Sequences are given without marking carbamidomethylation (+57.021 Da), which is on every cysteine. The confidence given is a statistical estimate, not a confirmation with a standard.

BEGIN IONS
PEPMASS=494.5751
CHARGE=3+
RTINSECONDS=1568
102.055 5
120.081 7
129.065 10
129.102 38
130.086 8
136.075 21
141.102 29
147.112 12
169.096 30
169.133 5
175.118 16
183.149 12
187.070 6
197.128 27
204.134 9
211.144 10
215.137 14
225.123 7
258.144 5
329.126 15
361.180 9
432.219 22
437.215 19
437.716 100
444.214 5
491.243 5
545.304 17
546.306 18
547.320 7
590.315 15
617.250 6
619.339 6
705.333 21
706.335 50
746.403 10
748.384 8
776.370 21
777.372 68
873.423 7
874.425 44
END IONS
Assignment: QIN[Deamidated]DYVEKGTQ[Deamidated]GK [low] or Q[Deamidated]INDYVEKGTQ[Deamidated]GK [very low]
From protein: Alpha-1-antitrypsin (SERPINA1, P01009)
Species: Homo sapiens
Ions assigned under the best match: 102.055 imm(E), 129.102 y1-H2O, 130.086 y1-NH3, 136.075 imm(Y), 147.112 y1, 204.134 y2, 225.123 b2-NH3, 491.243 y5, 617.250 b5-H2O, 619.339 y6, 748.384 y7

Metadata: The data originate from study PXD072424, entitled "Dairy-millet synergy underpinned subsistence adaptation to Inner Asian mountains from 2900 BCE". Material from Homo sapiens was analysed. Dental calculus (5–10 mg) demineralized in 0.5 M EDTA, lysed in SDS/DTT buffer, FASP with urea washes, iodoacetamide alkylation, overnight trypsin digestion, C18 StageTip cleanup; label-free LC-MS/MS on a Q Exactive HF-X. Experimental condition: material: dental calculus; extract: EDTA demineralization, FASP tryptic digest. The sample was digested using trypsin.